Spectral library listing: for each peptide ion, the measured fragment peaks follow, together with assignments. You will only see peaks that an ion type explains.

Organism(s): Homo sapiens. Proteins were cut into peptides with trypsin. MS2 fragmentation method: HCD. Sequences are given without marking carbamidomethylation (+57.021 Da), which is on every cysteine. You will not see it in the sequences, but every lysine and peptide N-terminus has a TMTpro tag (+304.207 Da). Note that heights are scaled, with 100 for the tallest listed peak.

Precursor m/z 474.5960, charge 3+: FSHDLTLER
110.071 : 100 [Imm-H], 120.080 : 9 [Imm-F], 158.092 : 4 [y1-NH3],
175.118 : 26 [y1], 187.144 : 3 [int(LT-CO)], 215.139 : 5 [int(LT)],
225.098 : 4 [int(SH)], 253.092 : 5 [int(HD)], 287.135 : 4 [y2-NH3],
304.161 : 4 [y2], 305.215 : 8 [tag ion], 338.691 : 9 [b3++],
396.204 : 27 [b4++], 400.218 : 4 [y3-NH3], 417.244 : 6 [y3],
424.290 : 6 [a1], 442.234 : 6 [y7++], 452.284 : 23 [b1],
494.264 : 5 [b6-H2O++], 511.321 : 7 [a2], 518.291 : 21 [y4],
521.305 : 10 [b2-H2O], 539.315 : 42 [b2], 631.375 : 29 [y5],
746.401 : 32 [y6], 883.461 : 5 [y7], 970.492 : 8 [y8]
ID confidence: 99%

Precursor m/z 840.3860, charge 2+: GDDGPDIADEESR
112.087 : 11 [Imm-R-NH3], 175.119 : 36 [y1], 245.125 : 10 [y2-NH3],
262.151 : 32 [y2], 305.215 : 21 [tag ion], 391.191 : 11 [y3],
477.262 : 16 [b2], 520.235 : 54 [y4], 592.288 : 42 [b3],
706.299 : 9 [y6], 819.384 : 78 [y7], 861.391 : 31 [b6],
1088.483 : 100 [y10], 1203.506 : 17 [y11]
ID confidence: 99%